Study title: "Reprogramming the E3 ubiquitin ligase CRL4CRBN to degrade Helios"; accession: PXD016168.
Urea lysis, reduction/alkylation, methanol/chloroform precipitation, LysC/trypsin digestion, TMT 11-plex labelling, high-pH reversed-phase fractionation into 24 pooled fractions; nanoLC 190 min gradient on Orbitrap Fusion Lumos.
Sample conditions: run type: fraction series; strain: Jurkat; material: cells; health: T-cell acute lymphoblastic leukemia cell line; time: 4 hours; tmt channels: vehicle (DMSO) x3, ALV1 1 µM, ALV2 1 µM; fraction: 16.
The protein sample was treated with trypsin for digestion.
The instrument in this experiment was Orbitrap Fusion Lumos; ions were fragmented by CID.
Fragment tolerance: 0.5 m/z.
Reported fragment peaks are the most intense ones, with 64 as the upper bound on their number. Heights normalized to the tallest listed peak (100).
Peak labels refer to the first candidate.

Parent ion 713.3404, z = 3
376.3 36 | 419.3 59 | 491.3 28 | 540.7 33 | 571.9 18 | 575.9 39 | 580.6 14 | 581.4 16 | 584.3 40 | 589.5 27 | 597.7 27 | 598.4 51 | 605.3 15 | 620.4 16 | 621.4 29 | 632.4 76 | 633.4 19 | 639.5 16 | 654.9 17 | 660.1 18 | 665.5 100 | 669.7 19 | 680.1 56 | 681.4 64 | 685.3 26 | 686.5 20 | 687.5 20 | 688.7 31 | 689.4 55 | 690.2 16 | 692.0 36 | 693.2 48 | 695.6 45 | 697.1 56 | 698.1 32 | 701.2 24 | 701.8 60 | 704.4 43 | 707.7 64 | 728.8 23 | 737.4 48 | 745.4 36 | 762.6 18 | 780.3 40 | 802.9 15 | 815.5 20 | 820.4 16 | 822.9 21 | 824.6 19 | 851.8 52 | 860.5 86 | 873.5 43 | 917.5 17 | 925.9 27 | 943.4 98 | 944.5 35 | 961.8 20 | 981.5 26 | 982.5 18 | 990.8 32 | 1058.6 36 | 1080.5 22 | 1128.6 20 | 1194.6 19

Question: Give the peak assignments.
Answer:
419.3: y3 +MIR
665.5: y5 +MD
780.3: y6 +D
943.4: y7 +Y
1080.5: y8 +H
540.7: y8^2
1194.6: y9 +N
597.7: y9^2
632.4: b4
745.4: b5 +L
873.5: b6 +Q
1058.6: b8 +AN
680.1: b10^2 +HY
737.4: b11^2 +D
802.9: b12^2 +M
860.5: b13^2 +D
925.9: b14^2 +M
589.5: b9-18^2 or y9-17^2
707.7: precursor-18^3

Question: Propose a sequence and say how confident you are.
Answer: [+229.1629]-AEAMLQANHYDMDMIR
Estimated probability: 0.99

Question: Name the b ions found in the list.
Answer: b4, b5, b6, b8, b10, b11, b12, b13 and b14.

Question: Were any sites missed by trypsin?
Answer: None.